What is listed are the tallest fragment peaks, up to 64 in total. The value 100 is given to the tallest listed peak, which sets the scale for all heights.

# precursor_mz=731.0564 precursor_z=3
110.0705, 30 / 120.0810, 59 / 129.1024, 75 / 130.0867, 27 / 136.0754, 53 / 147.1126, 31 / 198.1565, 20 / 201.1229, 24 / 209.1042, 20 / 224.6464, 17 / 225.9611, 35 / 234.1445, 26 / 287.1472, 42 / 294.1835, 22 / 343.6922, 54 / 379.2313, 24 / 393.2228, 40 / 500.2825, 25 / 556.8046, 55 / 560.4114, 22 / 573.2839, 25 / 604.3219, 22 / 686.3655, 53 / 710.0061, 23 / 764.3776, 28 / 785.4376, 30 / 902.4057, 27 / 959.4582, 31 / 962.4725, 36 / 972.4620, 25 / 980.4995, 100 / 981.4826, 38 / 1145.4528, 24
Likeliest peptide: AHGGHLLVVNNVEELDFISK (prob. 90%)
Formula: C98H155N27O30; Calculated monoisotopic mass: 2190.1433 Da; Precursor error: +1.8 ppm; Explained intensity: 62%; Observed mass: 2190.147 Da
Fragment matches:
110.0705, 30 immonium H / 120.0810, 59 immonium F / 129.1024, 75 y1-H2O / 130.0867, 27 y1-NH3 / 136.0754, 53 ? / 147.1126, 31 y1 / 198.1565, 20 ? / 201.1229, 24 internal IS / 209.1042, 20 b2 / 224.6464, 17 ? / 225.9611, 35 ? / 234.1445, 26 y2 / 287.1472, 42 b6(2+) / 294.1835, 22 ? / 343.6922, 54 b7(2+) / 379.2313, 24 ? / 393.2228, 40 b8(2+) / 500.2825, 25 ? / 556.8046, 55 b11(2+) / 560.4114, 22 ? / 573.2839, 25 b6 / 604.3219, 22 ? / 686.3655, 53 b7 / 710.0061, 23 ? / 764.3776, 28 ? / 785.4376, 30 b8 / 902.4057, 27 ? / 959.4582, 31 ? / 962.4725, 36 y8-H2O / 972.4620, 25 ? / 980.4995, 100 y8 / 981.4826, 38 ? / 1145.4528, 24 ?

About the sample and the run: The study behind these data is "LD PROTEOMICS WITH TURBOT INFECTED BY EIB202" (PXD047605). The sample comes from Scophthalmus maximus. The sample: material: liver lipid droplets; time: 48 hours post-injection; treatment: PBS injection (control). The digest was prepared with trypsin. Acquisition: HCD on Q Exactive HF.